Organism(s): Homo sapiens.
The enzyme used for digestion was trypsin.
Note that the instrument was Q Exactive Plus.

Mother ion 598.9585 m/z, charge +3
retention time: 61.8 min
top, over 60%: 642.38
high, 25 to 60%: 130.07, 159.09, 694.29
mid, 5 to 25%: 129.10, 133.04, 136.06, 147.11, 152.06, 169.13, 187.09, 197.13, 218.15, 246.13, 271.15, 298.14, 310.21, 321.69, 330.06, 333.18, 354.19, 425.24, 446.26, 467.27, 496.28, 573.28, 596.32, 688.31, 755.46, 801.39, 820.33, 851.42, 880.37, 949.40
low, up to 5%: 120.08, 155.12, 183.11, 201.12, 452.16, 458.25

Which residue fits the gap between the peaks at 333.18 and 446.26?
The two peaks differ by 113.08; this matches leucine or isoleucine (L/I), residue mass 113.08.

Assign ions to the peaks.
y1 +K (147.11), y2 +A (218.15), y3 +D (333.18), y4 +I (446.26), y6 +PV (642.38), y6^2 (321.69), y7 +L (755.46), y8^2 +C(cam) (458.25), b2 +RN (271.15), b3 +T(ph) (452.16), b5 +LE (694.29), b6 +W (880.37), y1-H2O (129.10), y2-NH3 (201.12), b3-H3PO4 (354.19), b4-H3PO4 (467.27), b5-H3PO4 (596.32), int(PV-CO) (169.13), int(PV) (197.13), int(LPV) (310.21), int(PVID) (425.24), int(PVIDA) (496.28), immonium C(cam) (133.04), immonium W (159.09)

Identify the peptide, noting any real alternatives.
RNT(ph)LEWC(cam)LPVIDAK
Confidence in the match: 0.99

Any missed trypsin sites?
Missed after R1; count 1.

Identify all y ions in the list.
y1, y2, y3, y4, y6, y7 and y8.

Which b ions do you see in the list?
b2, b3, b5 and b6.